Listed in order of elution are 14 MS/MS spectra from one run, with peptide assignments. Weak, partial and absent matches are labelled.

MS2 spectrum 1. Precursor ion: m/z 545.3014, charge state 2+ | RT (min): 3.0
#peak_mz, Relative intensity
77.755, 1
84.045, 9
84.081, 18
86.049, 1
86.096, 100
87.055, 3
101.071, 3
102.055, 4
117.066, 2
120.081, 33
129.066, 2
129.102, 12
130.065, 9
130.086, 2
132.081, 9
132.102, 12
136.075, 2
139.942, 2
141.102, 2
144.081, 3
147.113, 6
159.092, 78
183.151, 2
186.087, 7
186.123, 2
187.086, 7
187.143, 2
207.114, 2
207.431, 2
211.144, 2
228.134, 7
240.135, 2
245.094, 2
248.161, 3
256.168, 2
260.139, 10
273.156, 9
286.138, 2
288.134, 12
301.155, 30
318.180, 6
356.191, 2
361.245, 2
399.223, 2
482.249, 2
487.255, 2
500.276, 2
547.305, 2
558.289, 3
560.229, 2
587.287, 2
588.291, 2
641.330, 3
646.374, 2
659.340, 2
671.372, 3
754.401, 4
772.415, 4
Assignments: 132.10 -> y1+, 318.18 -> y2+, 273.16 -> b2+, 487.26 -> b4+, 558.29 -> b5+, 671.37 -> b6+, 772.42 -> b7+, 754.40 -> b7-H2O+, 117.07 -> a1+, 260.14 -> internal TW-CO, 286.14 -> internal VDA, 288.13 -> internal TW, 399.22 -> internal VDAI, 84.08 -> Imm-K-NH3, 86.10 -> Imm-L/I, 159.09 -> Imm-W
Assignment: [Carbamidomethyl]-SKVDAITWL
Match probability: 65%
Other possibilities: SK[Carbamidomethyl]VDAITWL 10%; none of these 25%
Same sequence; the site is what is uncertain.

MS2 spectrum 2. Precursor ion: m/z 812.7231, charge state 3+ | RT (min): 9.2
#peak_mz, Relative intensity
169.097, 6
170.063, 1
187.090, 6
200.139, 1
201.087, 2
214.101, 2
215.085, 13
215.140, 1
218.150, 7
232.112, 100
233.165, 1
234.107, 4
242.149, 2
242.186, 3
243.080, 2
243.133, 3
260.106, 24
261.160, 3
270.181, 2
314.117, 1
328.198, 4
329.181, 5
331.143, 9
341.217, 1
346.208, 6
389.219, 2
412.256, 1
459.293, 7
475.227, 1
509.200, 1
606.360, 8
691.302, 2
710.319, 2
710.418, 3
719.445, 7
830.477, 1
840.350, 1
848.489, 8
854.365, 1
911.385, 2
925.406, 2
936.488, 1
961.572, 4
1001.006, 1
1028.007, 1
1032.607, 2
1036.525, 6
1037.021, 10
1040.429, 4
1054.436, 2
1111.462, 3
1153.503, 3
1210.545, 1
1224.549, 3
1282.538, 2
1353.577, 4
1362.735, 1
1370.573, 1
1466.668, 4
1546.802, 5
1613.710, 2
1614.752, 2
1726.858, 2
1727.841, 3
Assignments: 218.15 -> y2+, 341.22 -> b3+, 200.14 -> a2+
Assignment: NILNAFEEC[Carbamidomethyl]GYEVNTHLVN[Deamidated]AK
Match probability: 20%
Other possibilities: NILN[Deamidated]AFEEC[Carbamidomethyl]GYEVNTHLVNAK 10%; NILNAFEEC[Carbamidomethyl]GYEVN[Deamidated]THLVNAK 5%; none of these 65%

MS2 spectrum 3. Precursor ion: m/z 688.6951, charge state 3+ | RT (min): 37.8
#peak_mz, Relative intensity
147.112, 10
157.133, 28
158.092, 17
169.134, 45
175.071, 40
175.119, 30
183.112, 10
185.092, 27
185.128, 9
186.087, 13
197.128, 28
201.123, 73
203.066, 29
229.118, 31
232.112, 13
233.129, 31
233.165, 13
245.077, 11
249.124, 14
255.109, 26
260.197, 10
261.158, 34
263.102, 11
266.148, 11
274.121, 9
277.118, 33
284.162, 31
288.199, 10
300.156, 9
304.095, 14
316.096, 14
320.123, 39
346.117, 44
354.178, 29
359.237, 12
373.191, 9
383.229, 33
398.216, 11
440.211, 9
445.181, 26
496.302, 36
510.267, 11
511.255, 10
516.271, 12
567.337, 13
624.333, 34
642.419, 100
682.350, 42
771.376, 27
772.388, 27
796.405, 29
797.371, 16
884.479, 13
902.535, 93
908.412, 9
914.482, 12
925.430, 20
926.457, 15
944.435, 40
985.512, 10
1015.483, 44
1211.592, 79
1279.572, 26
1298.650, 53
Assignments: 147.11 -> y1+, 260.20 -> y2+, 642.42 -> y6+, 902.54 -> y8+, 186.09 -> b2+, 346.12 -> b3+, 445.18 -> b4+, 771.38 -> b8+, 158.09 -> a2+, 682.35 -> precursor-H2O+++, 266.15 -> internal PSV-H2O, 284.16 -> internal PSV, 373.19 -> internal C[Carbamidomethyl]VI, 383.23 -> internal PSVV
Assignment: NAC[Carbamidomethyl]VIGGVFENPYPSVVLK via the M+1 peak
Match probability: 90%
Calculated monoisotopic mass: 2062.0557 Da | Backbone bonds with an ion: 8 of 18 | Order taken from the database: N1-A2, I5-V8, F9-N11, P12-Y13, P14-V17

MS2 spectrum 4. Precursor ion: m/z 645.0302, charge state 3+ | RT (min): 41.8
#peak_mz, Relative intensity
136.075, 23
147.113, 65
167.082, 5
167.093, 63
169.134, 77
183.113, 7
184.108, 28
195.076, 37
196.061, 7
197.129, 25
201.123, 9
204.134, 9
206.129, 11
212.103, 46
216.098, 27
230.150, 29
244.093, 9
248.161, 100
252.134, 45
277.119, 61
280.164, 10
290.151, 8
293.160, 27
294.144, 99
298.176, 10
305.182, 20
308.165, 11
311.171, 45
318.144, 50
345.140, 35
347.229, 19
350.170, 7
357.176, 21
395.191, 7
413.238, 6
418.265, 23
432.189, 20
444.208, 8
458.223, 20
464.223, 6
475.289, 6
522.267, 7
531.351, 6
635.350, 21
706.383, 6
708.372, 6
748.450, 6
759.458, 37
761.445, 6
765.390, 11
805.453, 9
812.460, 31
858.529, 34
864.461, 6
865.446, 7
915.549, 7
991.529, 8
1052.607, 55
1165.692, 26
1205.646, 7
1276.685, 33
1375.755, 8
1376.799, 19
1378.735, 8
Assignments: 147.11 -> y1+, 248.16 -> y2+, 347.23 -> y3+, 418.27 -> y4+, 531.35 -> y5+, 759.46 -> y7+, 858.53 -> y8+, 1052.61 -> y9+, 1165.69 -> y10+, 212.10 -> b2+, 311.17 -> b3+, 230.15 -> y2-H2O+, 201.12 -> y4-NH3++, 195.08 -> b2-NH3+, 293.16 -> b3-H2O+, 294.14 -> b3-NH3+, 395.19 -> b4-NH3+, 184.11 -> a2+, 169.13 -> internal PV-CO, 197.13 -> internal PV, 216.10 -> internal TN, 244.09 -> internal NE, 280.16 -> internal PVT-H2O, 298.18 -> internal PVT, 345.14 -> internal TNE, 357.18 -> internal NEL, 413.24 -> internal DLLA, 444.21 -> internal VTNE, 458.22 -> internal TNEL, 522.27 -> internal IH[Carbamidomethyl]VD
Assignment: NPVTNELIH[Carbamidomethyl]VDLLAVTK
Match probability: 75%
Other possibilities: none of these 25%

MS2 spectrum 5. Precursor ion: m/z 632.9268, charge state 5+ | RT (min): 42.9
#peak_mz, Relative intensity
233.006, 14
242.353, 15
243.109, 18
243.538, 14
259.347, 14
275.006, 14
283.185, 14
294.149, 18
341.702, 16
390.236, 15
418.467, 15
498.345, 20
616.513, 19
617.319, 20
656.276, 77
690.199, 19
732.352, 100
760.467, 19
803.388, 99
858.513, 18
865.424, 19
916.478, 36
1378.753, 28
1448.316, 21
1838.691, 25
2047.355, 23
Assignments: 732.35 -> y7+, 803.39 -> y8+, 916.48 -> y9+, 243.11 -> b2+, 656.28 -> b6+
Assignment: NQQGNNVATLINAHLNN[Deamidated]GSGLIIAGNEDGIK
Match probability: 35%
Other possibilities: NQQGNNVATLINAHLN[Deamidated]NGSGLIIAGNEDGIK 5%; NQQGNNVATLIN[Deamidated]AHLNNGSGLIIAGNEDGIK 5%; none of these 55%

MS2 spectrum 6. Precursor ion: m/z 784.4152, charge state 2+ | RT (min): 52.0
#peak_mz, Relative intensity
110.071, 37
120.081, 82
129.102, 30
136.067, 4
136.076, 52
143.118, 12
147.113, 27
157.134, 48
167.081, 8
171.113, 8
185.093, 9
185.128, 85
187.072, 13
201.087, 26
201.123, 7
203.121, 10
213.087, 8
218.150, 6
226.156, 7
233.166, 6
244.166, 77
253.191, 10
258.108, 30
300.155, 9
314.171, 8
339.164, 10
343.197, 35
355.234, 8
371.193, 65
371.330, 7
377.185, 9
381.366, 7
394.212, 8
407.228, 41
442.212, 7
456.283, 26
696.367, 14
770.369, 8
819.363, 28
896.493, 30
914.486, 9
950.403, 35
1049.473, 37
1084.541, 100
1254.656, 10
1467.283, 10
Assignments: 147.11 -> y1+, 244.17 -> y2+, 407.23 -> y3+, 696.37 -> y6+, 896.49 -> y8+, 1084.54 -> y10+, 1254.66 -> y12+, 185.13 -> b2+, 314.17 -> b3+, 371.19 -> b4+, 129.10 -> y1-H2O+, 226.16 -> y2-H2O+, 157.13 -> a2+, 343.20 -> a4+, 143.12 -> internal GI-CO, 171.11 -> internal GI, 187.07 -> internal EG, 201.09 -> internal AE, 201.12 -> internal IS, 258.11 -> internal AEG, 300.16 -> internal EGI, 377.19 -> internal SAAF, 120.08 -> Imm-F, 136.08 -> Imm-Y
Assignment: IAEGIGMISAAFYPK
Match probability: 99%
Calculated monoisotopic mass: 1566.8116 Da | Backbone bonds with an ion: 9 of 14 | Order taken from the database: I1-A2, G6-M7, I8-S9, A10-F12

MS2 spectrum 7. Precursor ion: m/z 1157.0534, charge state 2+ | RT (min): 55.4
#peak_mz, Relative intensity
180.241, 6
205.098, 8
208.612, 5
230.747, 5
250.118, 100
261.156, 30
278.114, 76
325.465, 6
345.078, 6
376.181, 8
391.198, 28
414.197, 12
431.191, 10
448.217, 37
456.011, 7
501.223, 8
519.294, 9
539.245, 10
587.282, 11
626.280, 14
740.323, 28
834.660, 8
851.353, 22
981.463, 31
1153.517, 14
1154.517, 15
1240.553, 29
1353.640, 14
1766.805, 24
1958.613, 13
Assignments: 261.16 -> y2+, 376.18 -> y3+, 539.25 -> y4+, 626.28 -> y5+, 740.32 -> y6+, 981.46 -> y8+, 1153.52 -> y10+, 1240.55 -> y11+, 1353.64 -> y12+, 1766.81 -> y16+, 278.11 -> b2+, 391.20 -> b3+, 448.22 -> b4+, 851.35 -> y7-NH3+, 250.12 -> a2+, 414.20 -> internal GLQD, 1154.52 -> y10+ isotope
Assignment: [Carbamidomethyl]-GYLGVGLQDLSGDLQNSYDNK
Match probability: 70%
Other possibilities: none of these 30%

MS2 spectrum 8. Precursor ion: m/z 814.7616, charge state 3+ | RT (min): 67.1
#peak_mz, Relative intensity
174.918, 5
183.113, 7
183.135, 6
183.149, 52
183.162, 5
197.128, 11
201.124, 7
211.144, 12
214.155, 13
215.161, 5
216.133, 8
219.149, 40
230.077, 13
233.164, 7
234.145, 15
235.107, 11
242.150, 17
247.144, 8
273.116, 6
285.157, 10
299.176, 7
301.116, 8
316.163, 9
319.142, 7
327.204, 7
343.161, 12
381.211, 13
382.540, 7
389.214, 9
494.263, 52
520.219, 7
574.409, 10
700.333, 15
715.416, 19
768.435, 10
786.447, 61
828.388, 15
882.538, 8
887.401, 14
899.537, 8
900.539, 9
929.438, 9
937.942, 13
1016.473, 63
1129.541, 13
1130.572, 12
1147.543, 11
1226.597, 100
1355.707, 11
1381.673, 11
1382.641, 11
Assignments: 234.15 -> y2+, 381.21 -> y3+, 700.33 -> y6+, 828.39 -> y7+, 929.44 -> y8+, 1016.47 -> y9+, 1129.54 -> y10+, 242.15 -> b2+, 389.21 -> b3+, 715.42 -> b7+, 786.45 -> b8+, 899.54 -> b9+, 216.13 -> y2-H2O+, 768.44 -> b8-H2O+, 214.16 -> a2+, 230.08 -> internal GGD, 285.16 -> internal GGVA, 301.12 -> internal GGDA, 327.20 -> internal IGGV, 343.16 -> internal IGGD, 900.54 -> b9+ isotope
Assignment: QIFIGGVAIGGDAP[Oxidation]ISTQSMTFSK via the M+1 peak
Match probability: 65%
Other possibilities: none of these 35%

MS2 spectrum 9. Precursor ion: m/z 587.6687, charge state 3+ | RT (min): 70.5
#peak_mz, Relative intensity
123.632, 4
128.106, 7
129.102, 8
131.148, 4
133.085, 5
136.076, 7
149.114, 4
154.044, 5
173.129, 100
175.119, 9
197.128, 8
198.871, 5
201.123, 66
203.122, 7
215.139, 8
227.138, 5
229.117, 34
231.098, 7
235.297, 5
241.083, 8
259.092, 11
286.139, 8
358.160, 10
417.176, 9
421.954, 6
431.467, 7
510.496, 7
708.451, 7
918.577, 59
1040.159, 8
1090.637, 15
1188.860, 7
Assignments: 175.12 -> y1+, 708.45 -> y5+, 1090.64 -> y9+, 201.12 -> b2+, 173.13 -> a2+, 229.12 -> internal VE, 231.10 -> internal EE-CO, 241.08 -> internal EE-H2O, 259.09 -> internal EE, 286.14 -> internal IGD, 358.16 -> internal VEE
Assignment: SIVEEIGDPLIH[Carbamidomethyl]IIR
Match probability: 35%
Other possibilities: none of these 65%

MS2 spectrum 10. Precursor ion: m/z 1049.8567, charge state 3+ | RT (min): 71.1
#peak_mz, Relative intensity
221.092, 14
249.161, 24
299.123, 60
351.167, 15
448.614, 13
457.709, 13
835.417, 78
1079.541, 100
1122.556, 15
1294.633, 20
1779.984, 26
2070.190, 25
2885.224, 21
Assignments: 835.42 -> y7+, 1079.54 -> y9+, 1294.63 -> y11+, 249.16 -> a2+
Assignment: YLPIGSHHLSTDLSSMLNTPFPYAEEVK via the M+1 peak
Match probability: 60%
Other possibilities: none of these 40%

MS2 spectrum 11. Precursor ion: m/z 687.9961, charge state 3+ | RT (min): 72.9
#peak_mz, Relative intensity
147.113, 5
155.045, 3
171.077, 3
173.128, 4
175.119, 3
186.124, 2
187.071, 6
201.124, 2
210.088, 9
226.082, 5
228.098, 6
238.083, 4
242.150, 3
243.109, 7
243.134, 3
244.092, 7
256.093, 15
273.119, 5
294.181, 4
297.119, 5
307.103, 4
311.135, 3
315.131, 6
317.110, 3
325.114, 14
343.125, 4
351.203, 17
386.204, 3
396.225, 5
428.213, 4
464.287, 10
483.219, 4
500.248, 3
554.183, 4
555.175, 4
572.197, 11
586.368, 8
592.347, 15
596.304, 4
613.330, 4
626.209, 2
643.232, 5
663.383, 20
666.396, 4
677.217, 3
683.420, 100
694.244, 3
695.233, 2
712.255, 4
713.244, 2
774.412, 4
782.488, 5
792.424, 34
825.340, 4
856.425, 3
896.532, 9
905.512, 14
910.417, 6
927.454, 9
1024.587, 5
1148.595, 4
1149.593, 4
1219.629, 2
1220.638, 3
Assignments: 147.11 -> y1+, 294.18 -> y2+, 351.20 -> y3+, 464.29 -> y4+, 592.35 -> y6+, 663.38 -> y7+, 792.42 -> y8+, 905.51 -> y9+, 1148.60 -> y11+, 1219.63 -> y12+, 155.05 -> b2+, 256.09 -> b3+, 343.13 -> b4+, 572.20 -> b6+, 643.23 -> b7+, 774.41 -> y8-H2O+, 238.08 -> b3-H2O+, 325.11 -> b4-H2O+, 554.18 -> b6-H2O+, 626.21 -> b7-NH3+, 712.26 -> b8-H2O+, 713.24 -> b8-NH3+, 825.34 -> b9-H2O+, 228.10 -> a3+, 315.13 -> a4+, 173.13 -> internal SL-CO, 187.07 -> internal DA, 201.12 -> internal SL, 242.15 -> internal QI, 243.13 -> internal IE, 244.09 -> internal DQ, 317.11 -> internal SND, 428.21 -> internal LADQ, 1149.59 -> y11+ isotope
Assignment: GN[Ammonia-loss]TSNDASLADQIEAGAIGFK
Match probability: 70%
Other possibilities: none of these 30%

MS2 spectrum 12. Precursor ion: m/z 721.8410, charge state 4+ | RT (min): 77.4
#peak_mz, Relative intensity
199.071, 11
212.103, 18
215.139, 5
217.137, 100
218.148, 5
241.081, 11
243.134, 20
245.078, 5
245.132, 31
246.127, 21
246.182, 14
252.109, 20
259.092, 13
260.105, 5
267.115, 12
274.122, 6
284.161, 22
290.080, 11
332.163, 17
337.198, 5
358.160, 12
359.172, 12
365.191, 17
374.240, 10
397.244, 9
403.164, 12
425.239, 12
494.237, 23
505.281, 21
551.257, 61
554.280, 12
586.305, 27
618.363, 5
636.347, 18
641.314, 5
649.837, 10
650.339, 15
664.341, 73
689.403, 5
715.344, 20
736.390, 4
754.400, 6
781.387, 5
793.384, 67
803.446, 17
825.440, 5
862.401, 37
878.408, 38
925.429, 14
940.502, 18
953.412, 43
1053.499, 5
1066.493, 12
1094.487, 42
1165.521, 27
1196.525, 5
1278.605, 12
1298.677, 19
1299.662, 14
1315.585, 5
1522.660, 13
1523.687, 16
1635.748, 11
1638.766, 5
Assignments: 246.18 -> y2+, 374.24 -> y3+, 505.28 -> y4+, 618.36 -> y5+, 689.40 -> y6+, 803.45 -> y7+, 940.50 -> y8+, 1298.68 -> y11+, 649.84 -> y11++, 252.11 -> b2+, 365.19 -> b3+, 494.24 -> b4+, 551.26 -> b5+, 664.34 -> b6+, 793.38 -> b7+, 953.41 -> b8+, 1066.49 -> b9+, 337.20 -> a3+, 636.35 -> a6+, 212.10 -> internal PN, 215.14 -> internal IE-CO, 217.14 -> internal IM-CO, 241.08 -> internal EE-H2O, 243.13 -> internal IE, 245.13 -> internal IM, 246.13 -> internal C[Carbamidomethyl]L-CO, 259.09 -> internal EE, 260.11 -> internal MQ, 274.12 -> internal C[Carbamidomethyl]L, 290.08 -> internal EC[Carbamidomethyl], 359.17 -> internal PNF, 403.16 -> internal IEC[Carbamidomethyl], 650.34 -> y11++ isotope
Assignment: [Carbamidomethyl]-HGIEGIEC[Carbamidomethyl]LEEFDPNFHNAIMQVK
Match probability: 60%
Other possibilities: H[Carbamidomethyl]GIEGIEC[Carbamidomethyl]LEEFDPNFHNAIMQVK 15%; none of these 25%
Same sequence; the site is what is uncertain.

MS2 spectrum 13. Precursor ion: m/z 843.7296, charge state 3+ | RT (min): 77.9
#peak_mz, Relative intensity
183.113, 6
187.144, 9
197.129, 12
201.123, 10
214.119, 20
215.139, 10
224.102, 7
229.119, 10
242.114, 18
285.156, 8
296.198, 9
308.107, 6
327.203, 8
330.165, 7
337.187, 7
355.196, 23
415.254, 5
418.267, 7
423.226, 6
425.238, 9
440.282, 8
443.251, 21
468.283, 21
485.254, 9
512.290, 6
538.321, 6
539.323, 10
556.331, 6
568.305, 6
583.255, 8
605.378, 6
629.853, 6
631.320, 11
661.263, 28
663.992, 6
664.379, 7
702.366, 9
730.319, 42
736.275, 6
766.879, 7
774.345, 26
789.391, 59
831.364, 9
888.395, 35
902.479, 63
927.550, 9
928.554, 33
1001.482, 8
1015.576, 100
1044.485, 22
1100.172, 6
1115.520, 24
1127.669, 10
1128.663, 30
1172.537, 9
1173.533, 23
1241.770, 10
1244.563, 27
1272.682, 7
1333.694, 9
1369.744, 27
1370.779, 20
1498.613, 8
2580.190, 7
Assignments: 423.23 -> y3+, 583.26 -> y4+, 730.32 -> y5+, 1044.49 -> y8+, 1115.52 -> y9+, 1244.56 -> y10+, 661.26 -> b8+, 774.35 -> b9+, 831.36 -> b10+, 888.40 -> b11+, 1001.48 -> b12+, 1172.54 -> b14+, 285.16 -> internal LGN
Assignment: M[Oxidation]GVS[Dehydrated]SGSGIGGLGNIEANSIFC[Carbamidomethyl]FEK
Match probability: 30%
Other possibilities: M[Oxidation]GVSS[Dehydrated]GSGIGGLGNIEANSIFC[Carbamidomethyl]FEK 30%; M[Oxidation]GVSSGS[Dehydrated]GIGGLGNIEANSIFC[Carbamidomethyl]FEK 30%; none of these 10%
Same sequence; the site is what is uncertain.

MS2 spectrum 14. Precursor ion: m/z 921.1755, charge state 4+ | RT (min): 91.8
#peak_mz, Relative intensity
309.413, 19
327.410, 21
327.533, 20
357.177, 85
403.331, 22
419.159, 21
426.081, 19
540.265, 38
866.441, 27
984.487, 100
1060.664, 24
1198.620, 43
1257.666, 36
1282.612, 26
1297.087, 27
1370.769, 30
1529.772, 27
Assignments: 540.27 -> y4+, 984.49 -> y8+, 1198.62 -> y10+, 1529.77 -> y13+, 419.16 -> b4-H2O+
Assignment: ADYSFNN[Deamidated]GVHSWSFTNPLNTTETITETLHNNR
Match probability: 35%
Other possibilities: ADYSFNNGVHSWSFTNPLN[Deamidated]TTETITETLHNNR 10%; ADYSFNNGVHSWSFTN[Deamidated]PLNTTETITETLHNNR 5%; ADYSFN[Deamidated]NGVHSWSFTNPLNTTETITETLHNNR 5%; none of these 45%

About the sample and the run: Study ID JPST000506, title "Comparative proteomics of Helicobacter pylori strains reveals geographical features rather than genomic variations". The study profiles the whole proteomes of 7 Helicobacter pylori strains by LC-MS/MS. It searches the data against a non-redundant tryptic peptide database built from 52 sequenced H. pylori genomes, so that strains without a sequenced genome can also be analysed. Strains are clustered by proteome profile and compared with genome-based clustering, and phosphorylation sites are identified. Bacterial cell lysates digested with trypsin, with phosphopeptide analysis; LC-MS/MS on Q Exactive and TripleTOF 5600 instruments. Recorded for this sample: organism: Helicobacter pylori. The proteins had been digested by trypsin.